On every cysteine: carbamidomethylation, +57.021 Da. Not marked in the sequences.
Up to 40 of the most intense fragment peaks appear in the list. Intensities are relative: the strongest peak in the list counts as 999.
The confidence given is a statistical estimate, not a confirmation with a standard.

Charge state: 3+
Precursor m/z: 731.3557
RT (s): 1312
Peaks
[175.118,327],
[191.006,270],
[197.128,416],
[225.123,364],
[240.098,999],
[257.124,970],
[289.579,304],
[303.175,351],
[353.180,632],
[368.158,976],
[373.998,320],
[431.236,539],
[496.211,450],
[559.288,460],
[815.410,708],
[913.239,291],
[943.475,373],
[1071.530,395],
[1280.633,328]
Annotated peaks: y1 +R 175.12, y2 +Q 303.18, y3 +Q 431.24, y4 +Q 559.29, y6 +QQ 815.41, y7 +Q 943.48, y8 +Q 1071.53, b2 +[Gln->pyro-Glu]-QI 225.12, b3 +Q 353.18, a2 197.13, internal QQ 257.12
Best match: [Gln->pyro-Glu]-QIQQQQQQQQQQQQQQR - near certain, 99%
Modified residues: cyclisation to pyroglutamate on the N-terminus
Calculated mass: 2191.0479 Da
Precursor mass error: -1.2 ppm
Intensity explained: 58%
Bonds covered: 9 of 16
Taxon: Cupriavidus metallidurans

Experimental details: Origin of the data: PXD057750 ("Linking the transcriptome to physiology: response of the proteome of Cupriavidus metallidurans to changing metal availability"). The sample is from Cupriavidus metallidurans CH34. Cupriavidus metallidurans CH34 and its plasmid-free derivative AE104 were challenged with a toxic metal mix or starved of metals with EDTA and compared with untreated controls. Label-free bottom-up proteomics measured the proteome changes after 3 hours (1.5 cell duplications), in soluble and membrane fractions. Conditions of this sample: medium: Tris-buffered mineral salt medium with sodium gluconate. The proteins had been digested by trypsin. Spectra were recorded on Orbitrap Exploris 480 using HCD fragmentation.